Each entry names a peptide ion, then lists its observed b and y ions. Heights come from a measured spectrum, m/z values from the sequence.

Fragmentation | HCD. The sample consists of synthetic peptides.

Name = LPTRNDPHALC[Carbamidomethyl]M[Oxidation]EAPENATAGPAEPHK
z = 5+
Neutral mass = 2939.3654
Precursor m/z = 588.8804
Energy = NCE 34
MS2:
- 147.113/6.5 <y1>
- 191.116/1.0 <y3++>
- 211.144/1.6 <b2>
- 284.172/12.6 <y2>
- 334.842/0.5 <b9+++>
- 339.682/23.0 <y6++>
- 349.185/4.1 <b6++>
- 368.193/14.0 <y7++>
- 372.537/1.5 <b10+++>
- 381.224/77.0 <y3>
- 403.711/3.4 <y8++>
- 425.880/17.0 <b11+++>
- 440.218/11.1 <y13+++>
- 454.235/2.5 <y9++>
- 466.241/21.4 <b8++>
- 468.293/1.4 <b4>
- 474.892/1.9 <b12+++>
- 489.754/1.1 <y10++>
- 501.759/31.1 <b9++>
- 510.267/7.0 <y4>
- 517.906/6.3 <b13+++>
- 546.775/3.3 <y11++>
- 558.301/26.7 <b10++>
- 581.304/9.6 <y5>
- 611.297/2.4 <y12++>
- 638.317/48.9 <b11++>
- 659.823/43.0 <y13++>
- 678.357/22.0 <y6>
- 678.644/0.8 <b18+++>
- 695.341/3.1 <y14++>
- 697.363/100.0 <b6>
- 711.834/22.8 <b12++>
- 712.326/19.9 <b19+++>
- 735.378/33.7 <y7>
- 776.356/32.0 <b13++>
- 794.416/1.1 <b7>
- 806.416/21.3 <y8>
- 811.874/9.1 <b14++>
- 907.463/16.4 <y9>
- 931.474/3.5 <b8>
- 978.500/5.6 <y10>
- 1002.512/4.6 <b9>
- 1092.543/9.4 <y11>
- 1115.596/3.5 <b10>
- 1221.586/3.3 <y12>

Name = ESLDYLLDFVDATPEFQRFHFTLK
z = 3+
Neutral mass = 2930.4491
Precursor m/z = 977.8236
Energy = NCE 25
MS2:
- 147.113/1.5 <y1>
- 217.082/17.7 <b2>
- 330.166/7.5 <b3>
- 361.245/4.8 <y3>
- 445.193/31.0 <b4>
- 508.313/4.9 <y4>
- 608.256/23.8 <b5>
- 721.340/25.3 <b6>
- 725.385/20.2 <y11++>
- 775.909/10.9 <y12++>
- 811.428/21.6 <y13++>
- 834.424/15.0 <b7>
- 868.941/38.2 <y14++>
- 918.476/39.6 <y15++>
- 949.451/8.0 <b8>
- 992.010/45.9 <y16++>
- 1049.523/93.8 <y17++>
- 1096.520/4.3 <b9>
- 1106.065/100.0 <y18++>
- 1162.607/54.3 <y19++>
- 1244.139/18.5 <y20++>
- 1301.652/14.8 <y21++>
- 1358.194/3.8 <y22++>
- 1449.764/7.7 <y11>

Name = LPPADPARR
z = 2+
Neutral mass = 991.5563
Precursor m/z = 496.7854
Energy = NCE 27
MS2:
- 175.119/20.5 <y1>
- 211.144/26.2 <b2>
- 250.159/13.3 <y4++>
- 331.220/1.5 <y2>
- 379.234/1.6 <b4>
- 391.717/28.5 <y7++>
- 440.243/100.0 <y8++>
- 494.261/64.7 <b5>
- 499.310/94.1 <y4>
- 614.337/2.9 <y5>
- 685.374/4.4 <y6>
- 782.427/47.3 <y7>
- 818.452/7.2 <b8>
- 879.480/1.9 <y8>

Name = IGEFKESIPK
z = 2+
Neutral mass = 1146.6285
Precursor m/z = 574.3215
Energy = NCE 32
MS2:
- 147.113/12.8 <y1>
- 171.113/13.8 <b2>
- 244.166/100.0 <y2>
- 300.155/11.9 <b3>
- 357.250/3.1 <y3>
- 424.747/10.6 <y7++>
- 444.282/4.2 <y4>
- 447.224/4.0 <b4>
- 489.269/4.9 <y8++>
- 517.779/46.5 <y9++>
- 573.324/9.2 <y5>
- 575.319/3.6 <b5>
- 701.419/12.5 <y6>
- 704.361/8.0 <b6>
- 791.393/23.6 <b7>
- 848.488/14.0 <y7>
- 904.477/26.5 <b8>
- 977.530/4.7 <y8>
- 1034.552/15.7 <y9>

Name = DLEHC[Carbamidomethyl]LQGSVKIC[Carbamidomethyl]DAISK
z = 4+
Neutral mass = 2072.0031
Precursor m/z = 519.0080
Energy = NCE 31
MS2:
- 147.113/30.6 <y1>
- 229.118/94.2 <b2>
- 234.145/61.7 <y2>
- 347.229/5.0 <y3>
- 384.671/3.1 <b6++>
- 418.266/20.0 <y4>
- 467.755/27.9 <y8++>
- 495.220/4.1 <b4>
- 517.289/14.7 <y9++>
- 533.293/5.9 <y5>
- 560.805/14.7 <y10++>
- 572.624/23.0 <y15+++>
- 589.316/100.0 <y11++>
- 615.638/9.0 <y16+++>
- 653.333/20.8 <y17+++>
- 653.345/20.8 <y12++>
- 655.250/34.8 <b5>
- 693.324/35.3 <y6>
- 768.334/26.4 <b6>
- 789.903/14.4 <y14++>
- 806.408/44.7 <y7>
- 934.503/15.5 <y8>

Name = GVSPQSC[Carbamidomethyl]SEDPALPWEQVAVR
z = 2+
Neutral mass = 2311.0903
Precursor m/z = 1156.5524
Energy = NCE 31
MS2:
- 157.097/2.2 <b2>
- 175.119/15.7 <y1>
- 244.129/2.0 <b3>
- 274.187/10.2 <y2>
- 345.224/7.6 <y3>
- 444.293/3.8 <y4>
- 469.241/2.3 <b5>
- 572.352/9.3 <y5>
- 701.394/5.5 <y6>
- 716.303/1.8 <b7>
- 887.473/2.2 <y7>
- 932.378/2.5 <b9>
- 984.526/100.0 <y8>
- 986.465/1.9 <y17++>
- 1034.991/9.3 <y18++>
- 1047.405/2.7 <b10>
- 1097.610/10.8 <y9>
- 1168.647/3.0 <y10>
- 1265.700/60.3 <y11>
- 1328.579/4.4 <b13>
- 1380.727/12.1 <y12>
- 1509.770/2.8 <y13>
- 1596.802/8.8 <y14>
- 1756.832/6.9 <y15>
- 1843.864/5.3 <y16>

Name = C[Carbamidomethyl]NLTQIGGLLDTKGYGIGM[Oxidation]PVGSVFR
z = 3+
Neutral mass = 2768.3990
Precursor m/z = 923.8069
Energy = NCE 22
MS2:
- 175.119/9.8 <y1>
- 275.081/51.9 <b2>
- 388.165/58.1 <b3>
- 489.213/27.8 <b4>
- 617.271/22.8 <b5>
- 730.355/42.4 <b6>
- 761.430/46.0 <y7>
- 787.377/11.8 <b7>
- 792.914/22.8 <y15++>
- 846.425/7.7 <b16++>
- 850.427/18.2 <y16++>
- 906.969/24.5 <y17++>
- 908.466/15.9 <y8>
- 957.482/11.7 <b9>
- 965.487/31.1 <y9>
- 992.022/20.2 <y19++>
- 1020.533/100.0 <y20++>
- 1077.075/26.6 <y21++>
- 1078.571/24.7 <y10>
- 1135.593/10.8 <y11>
- 1141.104/16.8 <y22++>
- 1191.628/35.3 <y23++>

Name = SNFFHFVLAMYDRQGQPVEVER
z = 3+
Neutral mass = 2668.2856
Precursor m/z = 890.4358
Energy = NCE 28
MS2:
- 175.119/10.5 <y1>
- 202.082/25.9 <b2>
- 349.151/35.6 <b3>
- 403.230/6.3 <y3>
- 496.219/5.7 <b4>
- 599.320/21.2 <y10++>
- 633.278/21.3 <b5>
- 728.394/6.2 <y6>
- 738.365/6.2 <y12++>
- 780.346/16.2 <b6>
- 803.886/9.4 <y13++>
- 839.404/26.8 <y14++>
- 879.415/18.9 <b7>
- 895.946/48.5 <y15++>
- 913.474/9.8 <y8>
- 945.481/71.7 <y16++>
- 971.457/8.6 <b16++>
- 992.499/6.8 <b8>
- 1019.015/100.0 <y17++>
- 1087.544/71.0 <y18++>
- 1161.078/28.5 <y19++>

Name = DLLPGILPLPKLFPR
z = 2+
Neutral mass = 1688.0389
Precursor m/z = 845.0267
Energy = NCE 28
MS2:
- 175.119/2.6 <y1>
- 229.118/27.1 <b2>
- 272.172/2.8 <y2>
- 342.202/8.4 <b3>
- 419.240/2.0 <y3>
- 439.255/1.0 <b4>
- 484.308/4.3 <y8++>
- 496.277/5.1 <b5>
- 532.324/1.2 <y4>
- 540.850/7.3 <y9++>
- 597.392/1.4 <y10++>
- 609.361/7.0 <b6>
- 625.903/1.6 <y11++>
- 674.429/100.0 <y12++>
- 722.445/3.5 <b7>
- 730.971/8.6 <y13++>
- 757.472/9.0 <y6>
- 787.513/0.7 <y14++>
- 870.556/1.8 <y7>
- 967.609/62.6 <y8>
- 1080.693/18.6 <y9>
- 1193.777/1.6 <y10>
- 1250.798/4.9 <y11>
- 1347.851/32.3 <y12>

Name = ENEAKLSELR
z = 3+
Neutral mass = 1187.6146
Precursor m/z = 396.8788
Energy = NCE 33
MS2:
- 144.605/0.7 <y2++>
- 175.119/30.8 <y1>
- 244.093/6.3 <b2>
- 252.642/1.3 <y4++>
- 288.203/79.3 <y2>
- 373.135/0.6 <b3>
- 373.232/13.3 <y6++>
- 408.751/7.3 <y7++>
- 417.246/34.0 <y3>
- 473.272/1.1 <y8++>
- 504.278/100.0 <y4>
- 530.293/2.4 <y9++>
- 617.362/73.4 <y5>
- 745.457/8.9 <y6>
- 816.494/4.6 <y7>

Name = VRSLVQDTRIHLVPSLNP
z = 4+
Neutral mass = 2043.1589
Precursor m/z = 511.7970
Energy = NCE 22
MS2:
- 116.071/56.1 <y1>
- 230.114/2.5 <y2>
- 473.612/2.7 <b12+++>
- 506.635/11.1 <b13+++>
- 538.986/2.4 <b14+++>
- 567.993/30.1 <y15+++>
- 567.997/30.1 <b15+++>
- 584.844/0.9 <b10++>
- 605.691/22.6 <b16+++>
- 643.706/100.0 <b17+++>
- 653.373/3.4 <b11++>
- 709.915/4.3 <b12++>
- 759.449/62.2 <b13++>
- 798.447/3.5 <b7>
- 851.486/7.5 <y15++>
- 851.492/7.5 <b15++>
- 908.034/14.6 <b16++>

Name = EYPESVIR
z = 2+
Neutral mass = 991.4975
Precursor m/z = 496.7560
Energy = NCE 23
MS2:
- 175.119/1.6 <y1>
- 288.203/2.8 <y2>
- 293.113/6.7 <b2>
- 350.703/100.0 <y6++>
- 387.271/2.0 <y3>
- 432.235/1.5 <y7++>
- 474.303/5.4 <y4>
- 603.346/4.3 <y5>
- 700.399/33.5 <y6>